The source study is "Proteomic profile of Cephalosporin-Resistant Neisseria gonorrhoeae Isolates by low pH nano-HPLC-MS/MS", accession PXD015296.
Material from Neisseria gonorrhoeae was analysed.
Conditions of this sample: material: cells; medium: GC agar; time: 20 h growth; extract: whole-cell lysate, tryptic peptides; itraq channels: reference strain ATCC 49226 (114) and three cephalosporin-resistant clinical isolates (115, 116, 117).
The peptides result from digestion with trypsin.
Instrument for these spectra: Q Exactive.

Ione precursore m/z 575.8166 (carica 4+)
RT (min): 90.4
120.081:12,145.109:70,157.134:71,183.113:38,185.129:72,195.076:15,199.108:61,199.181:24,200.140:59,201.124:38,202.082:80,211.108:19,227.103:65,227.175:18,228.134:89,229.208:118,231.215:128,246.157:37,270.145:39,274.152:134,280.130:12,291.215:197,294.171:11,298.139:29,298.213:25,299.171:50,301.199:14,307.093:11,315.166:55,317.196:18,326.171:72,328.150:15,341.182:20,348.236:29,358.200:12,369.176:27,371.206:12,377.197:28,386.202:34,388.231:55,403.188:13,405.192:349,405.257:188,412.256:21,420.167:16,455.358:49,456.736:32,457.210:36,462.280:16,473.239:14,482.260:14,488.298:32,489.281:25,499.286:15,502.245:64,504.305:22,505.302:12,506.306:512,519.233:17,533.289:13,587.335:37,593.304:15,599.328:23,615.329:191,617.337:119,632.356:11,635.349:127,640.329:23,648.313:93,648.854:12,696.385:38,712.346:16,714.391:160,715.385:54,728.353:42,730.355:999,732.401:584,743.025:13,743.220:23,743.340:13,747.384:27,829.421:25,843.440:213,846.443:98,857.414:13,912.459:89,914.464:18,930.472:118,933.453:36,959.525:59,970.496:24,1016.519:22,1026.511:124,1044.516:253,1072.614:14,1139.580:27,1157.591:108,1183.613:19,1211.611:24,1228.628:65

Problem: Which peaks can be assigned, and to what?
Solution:
145.109  intact tag
157.134  IA-CO internal
183.113  IS-H2O internal
185.129  IA internal
199.108  PE-CO internal
199.181  IL-CO internal
200.140  NI-CO internal
201.124  IS internal
202.082  SN internal
227.103  PE internal
227.175  IL internal
228.134  NI internal
246.157  a1
274.152  b1
291.215  y1
298.213  IAI internal
299.171  NIA internal
315.166  ISN internal
326.171  PLD internal
328.150  PET internal
377.197  a2
386.202  SNIA internal
388.231  y2-NH3
405.192  b2
405.257  y2
412.256  NIAI internal
457.210  MPLD internal
488.298  y3-H2O
489.281  y3-NH3
502.245  b3
506.306  y3
587.335  a4
615.329  b4
617.337  y4-H2O
635.349  y4
640.329  PLDISN internal
712.346  b5-H2O
714.391  y5-H2O
730.355  b5
732.401  y5
829.421  y6-NH3
843.440  b6
846.443  y6
912.459  b7-H2O
930.472  b7
959.525  y7
1016.519  a8
1026.511  b8-H2O
1044.516  b8
1072.614  y8
1139.580  b9-H2O
1157.591  b9
1211.611  b10-NH3
1228.628  b10

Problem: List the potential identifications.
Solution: [+144.1021]-EMPLDISNIAILNPETNK[+144.1021] [99%]